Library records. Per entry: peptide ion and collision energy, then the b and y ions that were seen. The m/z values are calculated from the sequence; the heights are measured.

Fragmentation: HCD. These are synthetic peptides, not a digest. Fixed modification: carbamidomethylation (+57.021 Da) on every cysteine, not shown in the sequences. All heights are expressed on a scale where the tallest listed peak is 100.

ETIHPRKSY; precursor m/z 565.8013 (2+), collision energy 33
-----
182.081  2 [y1+]
231.098  8 [b2+]
269.113  2 [y2+]
394.214  30 [y6++]
397.208  2 [y3+]
431.748  2 [b7++]
450.756  8 [y7++]
475.264  10 [b8++]
481.241  9 [b4+]
501.280  9 [y8++]
553.309  3 [y4+]
650.362  100 [y5+]
787.421  34 [y6+]
862.489  2 [b7+]
900.505  9 [y7+]
-----

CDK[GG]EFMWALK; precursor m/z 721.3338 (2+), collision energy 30
-----
147.113  79 [y1+]
260.197  70 [y2+]
276.065  28 [b2+]
331.234  86 [y3+]
517.313  69 [y4+]
518.203  49 [b3+]
556.220  6 [b7++]
583.805  30 [y8++]
591.739  13 [b8++]
641.318  11 [y9++]
647.245  20 [b4+]
648.354  60 [y5+]
794.314  15 [b5+]
795.422  96 [y6+]
924.465  100 [y7+]
1111.434  15 [b7+]
1166.603  33 [y8+]
1182.471  23 [b8+]
1281.630  12 [y9+]
1295.555  8 [b9+]
-----

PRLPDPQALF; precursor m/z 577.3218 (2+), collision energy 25
-----
166.086  9 [y1+]
254.161  2 [b2+]
279.170  16 [y2+]
350.207  2 [y3+]
367.245  2 [b3+]
402.722  27 [b7++]
438.240  100 [b8++]
494.782  30 [b9++]
575.319  10 [y5+]
579.325  29 [b5+]
676.378  1 [b6+]
804.436  12 [b7+]
875.473  41 [b8+]
988.557  8 [b9+]
-----

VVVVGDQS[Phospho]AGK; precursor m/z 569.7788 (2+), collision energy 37
-----
147.113  12 [y1+]
199.144  100 [b2+]
204.134  5 [y2+]
275.171  7 [y3+]
298.213  22 [b3+]
442.170  3 [y4+]
685.255  2 [y6+]
742.277  26 [y7+]
841.345  12 [y8+]
940.414  8 [y9+]
-----

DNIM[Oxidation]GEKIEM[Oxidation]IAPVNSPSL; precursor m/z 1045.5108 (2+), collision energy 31
-----
219.134  15 [y2+]
230.077  7 [b2+]
316.187  100 [y3+]
343.161  5 [b3+]
403.219  22 [y4+]
517.262  7 [y5+]
597.263  7 [b10++]
676.261  8 [b6+]
713.383  61 [y7+]
784.420  23 [y8+]
887.921  5 [b16++]
917.440  9 [b8+]
1046.482  6 [b9+]
1193.518  7 [b10+]
1306.602  11 [b11+]
1377.639  19 [b12+]
-----

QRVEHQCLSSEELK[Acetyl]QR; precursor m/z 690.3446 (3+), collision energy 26
-----
175.119  5 [y1+]
303.178  9 [y2+]
325.672  4 [b5++]
389.701  49 [b6++]
469.717  100 [b7++]
473.283  21 [y3+]
513.278  5 [b4+]
526.259  75 [b8++]
569.775  43 [b9++]
586.367  24 [y4+]
613.291  11 [b10++]
650.337  55 [b5+]
677.812  27 [b11++]
710.348  13 [y11++]
715.410  32 [y5+]
742.333  39 [b12++]
778.395  14 [b6+]
778.878  10 [y12++]
798.875  15 [b13++]
844.452  23 [y6+]
883.928  21 [b14++]
931.484  58 [y7+]
947.957  10 [b15++]
1018.516  89 [y8+]
1131.600  30 [y9+]
1291.631  27 [y10+]
-----

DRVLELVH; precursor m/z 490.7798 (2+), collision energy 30
-----
156.077  100 [y1+]
255.145  10 [y2+]
272.135  2 [b2+]
307.169  2 [b5++]
368.229  2 [y3+]
433.266  14 [y7++]
484.288  2 [b4+]
610.356  2 [y5+]
613.330  16 [b5+]
726.414  31 [b6+]
825.483  62 [b7+]
-----

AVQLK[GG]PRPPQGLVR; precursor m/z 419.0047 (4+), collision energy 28
-----
171.113  9 [b2+]
175.119  4 [y1+]
274.187  5 [y2+]
299.171  9 [b3+]
327.700  2 [b5++]
340.542  1 [y9+++]
383.732  2 [y7++]
387.271  2 [y3+]
412.255  3 [b4+]
421.254  4 [y10+++]
444.293  18 [y4+]
458.949  1 [y11+++]
461.783  2 [y8++]
502.804  2 [b8++]
510.309  100 [y9++]
572.352  2 [y5+]
631.378  6 [y10++]
654.393  1 [b5+]
687.920  4 [y11++]
766.457  6 [y7+]
-----

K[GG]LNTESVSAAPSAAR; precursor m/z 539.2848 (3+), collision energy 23
-----
251.143  25 [y5++]
286.661  8 [y6++]
356.229  1 [b2+]
365.696  5 [y8++]
394.201  3 [b6++]
404.225  3 [y4+]
415.230  1 [y9++]
443.735  3 [b7++]
487.251  12 [b8++]
501.278  100 [y5+]
522.770  6 [b9++]
523.267  3 [y11++]
558.288  9 [b10++]
571.320  2 [b4+]
572.315  26 [y6+]
643.352  18 [y7+]
700.362  6 [b5+]
730.384  31 [y8+]
787.394  14 [b6+]
829.453  1 [y9+]
886.463  11 [b7+]
916.485  1 [y10+]
973.495  3 [b8+]
1044.532  5 [b9+]
1045.527  2 [y11+]
1115.569  5 [b10+]
-----

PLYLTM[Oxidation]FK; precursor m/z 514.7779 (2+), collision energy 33
-----
147.113  31 [y1+]
211.144  73 [b2+]
294.181  18 [y2+]
374.207  18 [b3+]
441.217  18 [y3+]
487.292  8 [b4+]
542.264  38 [y4+]
655.348  36 [y5+]
735.375  9 [b6+]
818.412  100 [y6+]
882.443  4 [b7+]
931.496  36 [y7+]
-----

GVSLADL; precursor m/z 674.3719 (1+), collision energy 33
-----
132.102  10 [y1+]
157.097  26 [b2+]
244.129  100 [b3+]
247.129  40 [y2+]
318.166  19 [y3+]
357.213  26 [b4+]
428.250  24 [b5+]
-----

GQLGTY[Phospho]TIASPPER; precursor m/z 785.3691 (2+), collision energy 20
-----
175.119  3 [y1+]
186.087  20 [b2+]
299.171  16 [b3+]
356.193  4 [b4+]
401.214  3 [y3+]
457.241  4 [b5+]
498.267  100 [y4+]
585.299  47 [y5+]
607.776  2 [y10++]
636.287  6 [y11++]
656.336  25 [y6+]
692.829  52 [y12++]
700.270  6 [b6+]
769.420  5 [y7+]
801.318  4 [b7+]
870.468  11 [y8+]
914.402  11 [b8+]
985.439  23 [b9+]
1072.471  40 [b10+]
1113.498  12 [y9+]
1214.545  9 [y10+]
1271.567  33 [y11+]
1384.651  6 [y12+]
-----

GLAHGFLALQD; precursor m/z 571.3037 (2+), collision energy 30
-----
134.045  5 [y1+]
171.113  1 [b2+]
242.150  15 [b3+]
262.103  28 [y2+]
375.187  4 [y3+]
379.209  4 [b4+]
384.214  7 [b8++]
436.230  3 [b5+]
440.756  3 [b9++]
583.299  12 [b6+]
696.383  23 [b7+]
767.420  100 [b8+]
880.504  37 [b9+]
-----